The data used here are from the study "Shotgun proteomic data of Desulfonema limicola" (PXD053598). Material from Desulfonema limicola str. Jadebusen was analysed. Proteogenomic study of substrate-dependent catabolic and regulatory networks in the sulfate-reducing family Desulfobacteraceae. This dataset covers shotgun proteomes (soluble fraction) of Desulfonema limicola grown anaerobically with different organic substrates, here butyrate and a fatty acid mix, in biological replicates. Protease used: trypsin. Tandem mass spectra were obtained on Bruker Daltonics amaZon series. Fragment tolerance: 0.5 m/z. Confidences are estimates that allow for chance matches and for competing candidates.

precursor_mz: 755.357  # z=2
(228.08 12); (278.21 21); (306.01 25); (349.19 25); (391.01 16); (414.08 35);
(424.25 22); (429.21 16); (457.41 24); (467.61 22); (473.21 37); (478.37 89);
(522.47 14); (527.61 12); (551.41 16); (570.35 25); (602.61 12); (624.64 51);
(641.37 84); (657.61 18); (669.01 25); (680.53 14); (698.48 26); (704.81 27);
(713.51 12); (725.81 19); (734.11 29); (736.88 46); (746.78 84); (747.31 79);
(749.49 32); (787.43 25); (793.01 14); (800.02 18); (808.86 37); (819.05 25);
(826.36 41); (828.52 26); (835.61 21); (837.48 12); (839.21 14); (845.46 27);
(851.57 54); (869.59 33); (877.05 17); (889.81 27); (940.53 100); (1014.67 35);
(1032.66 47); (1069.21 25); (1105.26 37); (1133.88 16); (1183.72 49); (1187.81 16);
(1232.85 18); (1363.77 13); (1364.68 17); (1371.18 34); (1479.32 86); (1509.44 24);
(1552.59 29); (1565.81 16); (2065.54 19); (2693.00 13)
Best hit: GGIVNEADLYEAMK
Confidence: 99%
PTMs: none; Elemental formula: C65H104N16O23S; Calculated monoisotopic mass: 1508.7181 Da; Backbone bonds with an ion: 8 of 13; Taxon: Desulfonema limicola; Measured neutral mass: 1508.699 Da; Residues the ladder does not order: N5-E6, A7-Y10
Peak annotations: 228.08 b3, 278.21 y2, 349.19 y3, 424.25 b5-NH3, 478.37 y4, 570.35 b6, 641.37 y5 or b7, 698.48 y12²⁺, 746.78 precursor-H2O²⁺, 747.31 precursor-NH3²⁺, 851.57 b9-H2O, 869.59 y7 or b9, 940.53 y8, 1014.67 b10-H2O, 1032.66 b10, 1183.72 y10, 1232.85 b12, 1363.77 b13